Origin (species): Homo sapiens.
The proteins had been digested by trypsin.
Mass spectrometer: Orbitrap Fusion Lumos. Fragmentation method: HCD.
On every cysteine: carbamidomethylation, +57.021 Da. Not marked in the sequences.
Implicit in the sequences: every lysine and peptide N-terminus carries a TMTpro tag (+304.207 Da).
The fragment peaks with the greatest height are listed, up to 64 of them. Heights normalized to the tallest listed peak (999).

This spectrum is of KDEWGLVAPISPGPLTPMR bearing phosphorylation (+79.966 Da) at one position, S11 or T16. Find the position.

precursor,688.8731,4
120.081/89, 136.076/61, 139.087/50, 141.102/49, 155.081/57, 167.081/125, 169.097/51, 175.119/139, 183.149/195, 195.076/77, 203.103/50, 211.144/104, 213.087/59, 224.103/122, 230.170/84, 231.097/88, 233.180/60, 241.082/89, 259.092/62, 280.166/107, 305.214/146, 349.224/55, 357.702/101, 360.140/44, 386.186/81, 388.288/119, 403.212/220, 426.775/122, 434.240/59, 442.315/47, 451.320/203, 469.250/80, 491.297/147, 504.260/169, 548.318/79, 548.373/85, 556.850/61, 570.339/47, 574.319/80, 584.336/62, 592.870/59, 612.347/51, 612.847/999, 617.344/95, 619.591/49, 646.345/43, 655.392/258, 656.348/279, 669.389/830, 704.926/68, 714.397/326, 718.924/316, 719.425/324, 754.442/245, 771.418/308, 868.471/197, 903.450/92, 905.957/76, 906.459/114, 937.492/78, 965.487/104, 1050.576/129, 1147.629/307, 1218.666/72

The site is S11, that is, KDEWGLVAPIS[Phospho]PGPLTPMR. The ions y6+ at 714.397, y7+ at 771.418 and y8+ at 868.471 fit S11 and not T16.

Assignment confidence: near certain
Assigned peaks: y1+ (175.119); y3+ (403.212); y4+ (504.260); y5+ (617.344); y6+ (714.397); y6++ (357.702); y7+ (771.418); y8+ (868.471); b2++ (426.775); b3++ (491.297); b4++ (584.336); b5++ (612.847); b6++ (669.389); b7++ (718.924); b8++ (754.442); y3-NH3+ (386.186); y9-H3PO4+ (937.492); y9-H3PO4++ (469.250); y10-H3PO4+ (1050.576); y11-H3PO4+ (1147.629); y11-H3PO4++ (574.319); y12-H3PO4+ (1218.666); int. AP-CO (141.102); int. PG (155.081); int. AP (169.097); int. PI-CO (183.149); int. PI (211.144); cleaved tag (305.214); b7++ isotope (719.425)